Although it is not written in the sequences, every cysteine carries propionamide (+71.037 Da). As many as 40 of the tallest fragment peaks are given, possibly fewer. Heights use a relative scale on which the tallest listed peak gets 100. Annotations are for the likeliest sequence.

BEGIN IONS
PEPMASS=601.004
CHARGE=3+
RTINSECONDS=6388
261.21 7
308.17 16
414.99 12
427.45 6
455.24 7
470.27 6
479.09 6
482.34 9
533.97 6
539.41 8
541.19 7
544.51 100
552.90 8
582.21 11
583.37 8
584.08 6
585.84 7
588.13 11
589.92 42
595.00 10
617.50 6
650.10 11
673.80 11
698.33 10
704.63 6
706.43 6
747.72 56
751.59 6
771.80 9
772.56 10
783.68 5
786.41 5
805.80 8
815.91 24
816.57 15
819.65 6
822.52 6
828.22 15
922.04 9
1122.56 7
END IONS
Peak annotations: 414.99 (y7++), 617.50 (y10++), 673.80 (y11++), 747.72 (y12++), 815.91 (y13++), 582.21 (y14+++), 308.17 (b3+), 455.24 (b4+), 771.80 (b13++), 828.22 (b14++), 544.51 (b9++ or y13+++), 595.00 (prec-H2O+++)
Sequence: GIHFLFEENKVNLIK - high
Mods: none
Cleavages seen: 8 of 14
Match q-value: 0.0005
Species: Eubacterium maltosivorans
Observed mass: 1799.990 Da
Order not shown by the fragments: F6-E8, N9-L13

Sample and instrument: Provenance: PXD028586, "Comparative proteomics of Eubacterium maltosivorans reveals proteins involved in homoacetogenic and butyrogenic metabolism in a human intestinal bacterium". The sample was prepared from Eubacterium maltosivorans. Sample conditions: material: cells; time: late exponential phase. Proteins were subjected to digestion with trypsin. Fragmentation was carried out by CID, with LTQ Orbitrap as the instrument. The fragment scans are low resolution (about ±0.5 m/z).